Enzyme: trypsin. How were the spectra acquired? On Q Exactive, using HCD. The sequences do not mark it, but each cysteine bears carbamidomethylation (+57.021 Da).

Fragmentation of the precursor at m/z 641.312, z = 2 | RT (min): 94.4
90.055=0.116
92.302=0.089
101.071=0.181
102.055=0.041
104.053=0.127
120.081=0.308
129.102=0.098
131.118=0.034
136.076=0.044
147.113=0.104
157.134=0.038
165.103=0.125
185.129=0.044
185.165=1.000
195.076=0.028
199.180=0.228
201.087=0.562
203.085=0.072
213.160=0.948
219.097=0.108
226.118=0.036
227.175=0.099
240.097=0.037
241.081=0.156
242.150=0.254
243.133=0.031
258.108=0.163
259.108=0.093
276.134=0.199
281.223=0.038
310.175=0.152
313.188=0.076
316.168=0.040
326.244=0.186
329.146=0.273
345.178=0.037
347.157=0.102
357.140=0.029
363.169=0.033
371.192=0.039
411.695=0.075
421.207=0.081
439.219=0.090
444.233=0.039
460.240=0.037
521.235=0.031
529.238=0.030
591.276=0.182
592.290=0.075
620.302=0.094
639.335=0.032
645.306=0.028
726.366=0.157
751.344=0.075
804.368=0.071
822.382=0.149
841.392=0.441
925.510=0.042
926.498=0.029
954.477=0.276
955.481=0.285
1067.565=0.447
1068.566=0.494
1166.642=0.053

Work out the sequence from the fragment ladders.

Precursor m/z 641.312, charge 2+, neutral mass 1280.609 Da.

The y ladder begins at 19.018 (water plus a proton) and is read from the C-terminus:
y1 90.055: +71.037 = A
y2 219.097: +129.042 = E
y3 347.157: +128.060 = Q
y4 460.240: +113.083 = L/I
Final y -> MH+: 821.38 = a gap, not read here

b series, read from the N-terminus, beginning at a proton (1.007):
b2 276.134: +275.127 = a gap that fits F + Q, or K + M(+15.99) (order open)
b3 363.169: +87.035 = S
b5 521.235: +158.066 = a gap that fits A + S, or G + T (order open)
b6 620.302: +99.067 = V
b7 751.344: +131.042 = M
b8 822.382: +71.038 = A

Sequence with mass gaps: <275.127>S<158.066>VMALQEA. L = Leu or Ile.

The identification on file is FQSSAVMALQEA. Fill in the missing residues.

FQ weighs 275.127, for the gap of 275.127.
SA weighs 158.069, for the gap of 158.066.
Its calculated mass is 1280.607 Da, and the precursor gives 1280.609.

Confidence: almost certain, 99%
Peak annotations: 90.055 y1+, 219.097 y2+, 347.157 y3+, 460.240 y4+, 276.134 b2+, 363.169 b3+, 521.235 b5+, 620.302 b6+, 751.344 b7+, 822.382 b8+, 201.087 y2-H2O+, 329.146 y3-H2O+, 259.108 b2-NH3+, 804.368 b8-H2O+, 313.188 internal ALQ, 316.168 internal MAL, 345.178 internal SSAV, 371.192 internal LQE, 101.071 Imm-Q, 102.055 Imm-E, 104.053 Imm-M, 120.081 Imm-F